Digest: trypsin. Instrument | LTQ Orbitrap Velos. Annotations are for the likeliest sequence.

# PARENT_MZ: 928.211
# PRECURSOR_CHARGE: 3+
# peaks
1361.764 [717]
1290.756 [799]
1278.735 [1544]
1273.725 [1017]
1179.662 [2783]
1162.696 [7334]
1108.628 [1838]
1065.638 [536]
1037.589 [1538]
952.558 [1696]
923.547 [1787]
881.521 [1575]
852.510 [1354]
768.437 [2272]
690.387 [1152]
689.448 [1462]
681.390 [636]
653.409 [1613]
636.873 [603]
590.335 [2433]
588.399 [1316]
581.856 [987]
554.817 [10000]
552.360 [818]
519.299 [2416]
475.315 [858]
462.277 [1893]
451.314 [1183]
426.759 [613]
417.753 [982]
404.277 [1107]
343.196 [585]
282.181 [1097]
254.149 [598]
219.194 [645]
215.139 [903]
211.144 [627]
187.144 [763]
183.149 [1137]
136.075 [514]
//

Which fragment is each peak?
| m/z | ion |
|---|---|
| 451.314 | y1 +K(+304.21) |
| 552.360 | y2 +T |
| 653.409 | y3 +T |
| 768.437 | y4 +D |
| 881.521 | y5 +I |
| 952.558 | y6 +A |
| 1065.638 | y7 +I |
| 1162.696 | y8 +P |
| 581.856 | y8^2 |
| 1290.756 | y9 +Q |
| 404.277 | b1 +(+304.21)-V |
| 475.315 | b2 +A |
| 588.399 | b3 +L |
| 689.448 | b4 +T |
| 852.510 | b5 +Y |
| 923.547 | b6 +A |
| 1037.589 | b7 +N |
| 1108.628 | b8 +A |
| 1179.662 | b9 +A |
| 1278.735 | b10 +V |
| 1273.725 | y9-NH3 |
| 636.873 | y9-H2O^2 |
| 1361.764 | b11-H2O |
| 183.149 | int(PI-CO) |
| 187.144 | int(LT-CO) |
| 211.144 | int(PI) |
| 215.139 | int(LT) |
| 282.181 | int(PIA) |
| 343.196 | int(TLQ) |
| 136.075 | immonium Y |

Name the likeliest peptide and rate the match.
#1 (+304.21)-VALTYANAAVTLQPIAIDTTK(+304.21), 0.99